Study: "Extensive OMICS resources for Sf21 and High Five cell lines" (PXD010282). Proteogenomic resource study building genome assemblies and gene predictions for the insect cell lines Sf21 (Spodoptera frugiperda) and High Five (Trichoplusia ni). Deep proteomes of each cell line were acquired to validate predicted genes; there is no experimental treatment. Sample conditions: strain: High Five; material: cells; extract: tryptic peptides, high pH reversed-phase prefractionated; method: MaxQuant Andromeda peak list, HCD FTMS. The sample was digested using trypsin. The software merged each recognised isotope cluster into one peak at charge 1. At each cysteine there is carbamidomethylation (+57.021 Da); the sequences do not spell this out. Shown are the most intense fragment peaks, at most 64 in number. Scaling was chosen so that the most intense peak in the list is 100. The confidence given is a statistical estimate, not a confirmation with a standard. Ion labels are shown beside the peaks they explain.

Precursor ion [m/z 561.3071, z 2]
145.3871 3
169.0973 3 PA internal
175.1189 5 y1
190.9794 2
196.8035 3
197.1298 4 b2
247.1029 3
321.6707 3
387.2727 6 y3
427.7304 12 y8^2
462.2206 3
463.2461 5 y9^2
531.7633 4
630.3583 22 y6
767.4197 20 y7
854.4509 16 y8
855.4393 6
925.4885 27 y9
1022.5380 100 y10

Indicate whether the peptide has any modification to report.
No.

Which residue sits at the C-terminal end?
Arginine (R)

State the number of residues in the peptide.
Residues: 11.

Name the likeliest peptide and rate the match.
VPASHGADVLR, 99%